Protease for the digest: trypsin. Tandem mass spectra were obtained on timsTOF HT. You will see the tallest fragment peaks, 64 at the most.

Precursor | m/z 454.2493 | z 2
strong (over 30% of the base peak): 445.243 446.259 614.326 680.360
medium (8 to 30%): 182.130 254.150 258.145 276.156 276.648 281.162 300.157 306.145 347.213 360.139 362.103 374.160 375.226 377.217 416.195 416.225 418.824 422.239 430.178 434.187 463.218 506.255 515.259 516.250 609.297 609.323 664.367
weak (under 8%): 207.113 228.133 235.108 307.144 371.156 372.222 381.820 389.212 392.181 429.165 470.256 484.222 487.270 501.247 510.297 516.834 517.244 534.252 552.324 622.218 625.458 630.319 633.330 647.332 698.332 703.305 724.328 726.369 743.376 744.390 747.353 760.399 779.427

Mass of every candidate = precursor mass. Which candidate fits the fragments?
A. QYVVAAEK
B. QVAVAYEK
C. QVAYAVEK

C fits best. Tally of matched b and y ions: 2 for A, 5 for B and 7 for C.

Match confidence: very high, 99%
Marked peaks: {"y6": 680.360, "y4": 446.259, "p-H2O^2": 445.243, "b6-H2O": 614.326, "b5-H2O": 515.259, "y5": 609.323, "int(AYA)": 306.145, "y2": 276.156, "b3-H2O": 281.162, "y3": 375.226, "y2-H2O": 258.145, "int(AVE)": 300.157, "int(YAVE)": 463.218, "int(AY)": 235.108, "b7-H2O": 743.376, "b2": 228.133, "y7": 779.427, "int(AY-CO)": 207.113}